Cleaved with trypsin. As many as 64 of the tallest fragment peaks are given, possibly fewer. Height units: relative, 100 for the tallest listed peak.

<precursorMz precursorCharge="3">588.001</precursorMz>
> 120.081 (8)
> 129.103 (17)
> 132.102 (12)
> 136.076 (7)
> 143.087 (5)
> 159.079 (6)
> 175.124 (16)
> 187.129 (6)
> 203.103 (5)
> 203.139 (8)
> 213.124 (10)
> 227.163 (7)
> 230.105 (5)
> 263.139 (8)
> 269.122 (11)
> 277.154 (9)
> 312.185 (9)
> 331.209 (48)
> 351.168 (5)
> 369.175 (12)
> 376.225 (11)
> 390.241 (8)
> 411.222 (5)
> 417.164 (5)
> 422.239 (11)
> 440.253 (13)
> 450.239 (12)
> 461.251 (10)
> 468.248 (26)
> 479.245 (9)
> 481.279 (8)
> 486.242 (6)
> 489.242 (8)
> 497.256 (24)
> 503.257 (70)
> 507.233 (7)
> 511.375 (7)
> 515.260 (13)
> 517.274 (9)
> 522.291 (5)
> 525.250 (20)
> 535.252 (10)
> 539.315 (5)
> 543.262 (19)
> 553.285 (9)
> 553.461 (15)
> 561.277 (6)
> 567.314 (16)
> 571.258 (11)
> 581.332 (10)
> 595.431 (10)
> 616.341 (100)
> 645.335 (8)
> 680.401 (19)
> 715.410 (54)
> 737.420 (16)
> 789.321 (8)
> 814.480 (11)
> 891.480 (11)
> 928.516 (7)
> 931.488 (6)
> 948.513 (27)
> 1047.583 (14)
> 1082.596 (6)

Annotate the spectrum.
331.21  y3 +GVR
503.26  y5 +GD
616.34  y6 +I
715.41  y7 +V
814.48  y8 +V
928.52  y9 +N
1082.60  y11 +GP
369.18  b4
468.25  b5 +V
567.31  b6 +V
680.40  b7 +I
737.42  b8 +G
948.51  b10 +PN
1047.58  b11 +V
351.17  b4-H2O
450.24  b5-H2O
931.49  b10-NH3
129.10  a2
440.25  a5
539.32  a6
269.12  int GPN
411.22  int PDVV
581.33  int PDVVIG

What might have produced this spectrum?
- VGPDVVIGPNVVIGDGVR: 99%

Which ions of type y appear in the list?
y3, y5, y6, y7, y8, y9 and y11.

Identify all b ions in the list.
b4, b5, b6, b7, b8, b10 and b11.